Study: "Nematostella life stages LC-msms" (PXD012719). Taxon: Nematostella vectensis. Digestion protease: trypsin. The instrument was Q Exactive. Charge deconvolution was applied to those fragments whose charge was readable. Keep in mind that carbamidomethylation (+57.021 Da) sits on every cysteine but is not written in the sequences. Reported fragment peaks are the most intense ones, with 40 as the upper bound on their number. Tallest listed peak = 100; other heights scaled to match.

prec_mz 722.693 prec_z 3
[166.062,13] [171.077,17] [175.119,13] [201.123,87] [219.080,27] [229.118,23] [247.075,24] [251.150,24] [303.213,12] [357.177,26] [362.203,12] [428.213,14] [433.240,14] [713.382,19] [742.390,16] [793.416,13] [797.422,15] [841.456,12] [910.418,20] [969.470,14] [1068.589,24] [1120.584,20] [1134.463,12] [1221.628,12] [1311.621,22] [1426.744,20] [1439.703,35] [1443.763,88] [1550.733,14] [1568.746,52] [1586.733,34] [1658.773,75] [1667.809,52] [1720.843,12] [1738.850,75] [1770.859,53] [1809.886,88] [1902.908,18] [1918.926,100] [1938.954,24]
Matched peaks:
| m/z | ion |
|---|---|
| 362.20 | y3+ +SQK |
| 433.24 | y4+ +A |
| 797.42 | y7+ +NHL |
| 1120.58 | y10+ +HSV |
| 1221.63 | y11+ +T |
| 1439.70 | y13+ +SM |
| 1568.75 | y14+ +E |
| 1667.81 | y15+ +V |
| 1738.85 | y16+ +A |
| 1809.89 | y17+ +A |
| 969.47 | y18++ +Q |
| 229.12 | b2+ +DI |
| 357.18 | b3+ +Q |
| 428.21 | b4+ +A |
| 1550.73 | y14-H2O+ |
| 1720.84 | y16-H2O+ |
| 201.12 | a2+ |
| 219.08 | internal SM |
| 251.15 | internal HL |
Call: DIQAAVESMTHSVNHLASQK, 0.99
Share of listed intensity explained: 50% | Measured neutral mass: 2165.057 Da | Stretches of unproven order: D1-I2, S8-M9, H11-V13, N14-L16, S18-K20